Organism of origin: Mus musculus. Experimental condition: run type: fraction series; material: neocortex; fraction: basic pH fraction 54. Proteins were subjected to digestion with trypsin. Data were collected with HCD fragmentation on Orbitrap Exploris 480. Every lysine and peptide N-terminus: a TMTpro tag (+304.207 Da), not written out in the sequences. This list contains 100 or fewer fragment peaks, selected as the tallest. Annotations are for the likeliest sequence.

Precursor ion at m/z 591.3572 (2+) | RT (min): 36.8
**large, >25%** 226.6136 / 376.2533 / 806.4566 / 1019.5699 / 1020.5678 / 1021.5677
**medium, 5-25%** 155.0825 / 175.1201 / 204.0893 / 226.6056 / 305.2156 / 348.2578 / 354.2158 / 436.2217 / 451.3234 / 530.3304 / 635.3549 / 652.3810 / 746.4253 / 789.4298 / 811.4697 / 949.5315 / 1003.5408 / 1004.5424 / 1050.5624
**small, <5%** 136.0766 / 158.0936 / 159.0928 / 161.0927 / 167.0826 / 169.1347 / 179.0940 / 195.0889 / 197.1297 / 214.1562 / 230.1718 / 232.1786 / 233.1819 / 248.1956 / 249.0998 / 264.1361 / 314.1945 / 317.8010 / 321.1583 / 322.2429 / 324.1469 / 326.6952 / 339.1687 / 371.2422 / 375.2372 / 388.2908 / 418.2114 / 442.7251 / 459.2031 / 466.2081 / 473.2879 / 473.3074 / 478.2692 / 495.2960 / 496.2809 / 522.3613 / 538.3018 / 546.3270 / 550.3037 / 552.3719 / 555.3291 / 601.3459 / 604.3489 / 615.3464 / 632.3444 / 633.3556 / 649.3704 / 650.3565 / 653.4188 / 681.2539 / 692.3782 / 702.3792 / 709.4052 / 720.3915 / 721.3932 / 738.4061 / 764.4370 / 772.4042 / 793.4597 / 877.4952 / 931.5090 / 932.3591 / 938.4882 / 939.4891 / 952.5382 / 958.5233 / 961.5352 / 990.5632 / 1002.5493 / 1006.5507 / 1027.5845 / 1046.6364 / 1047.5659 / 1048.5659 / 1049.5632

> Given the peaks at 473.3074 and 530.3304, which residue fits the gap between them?
Peak-to-peak difference 57.0230; matches glycine (G), residue mass 57.0215.

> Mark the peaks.
m/z 175.1201: y_1
m/z 371.2422: y_3
m/z 555.3291: y_5
m/z 652.3810: y_6
m/z 326.6952: y_6++
m/z 709.4052: y_7
m/z 806.4566: y_8
m/z 376.2533: b_1
m/z 473.3074: b_2
m/z 530.3304: b_3
m/z 811.4697: b_6
m/z 158.0936: y_1-NH3
m/z 354.2158: y_3-NH3
m/z 538.3018: y_5-NH3
m/z 635.3549: y_6-NH3
m/z 692.3782: y_7-NH3
m/z 789.4298: y_8-NH3
m/z 793.4597: b_6-H2O
m/z 348.2578: a_1
m/z 339.1687: int. GPPS
m/z 436.2217: int. PGPPS
m/z 478.2692: int. PPSPV
m/z 305.2156: intact tag

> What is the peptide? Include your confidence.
{"APGPPSPVR": "99%"}

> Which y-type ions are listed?
y1, y3, y5, y6, y7 and y8.

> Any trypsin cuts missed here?
No site was missed.

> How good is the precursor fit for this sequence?
Taking 591.3517 as the calculated m/z, the error equals +9.3 ppm.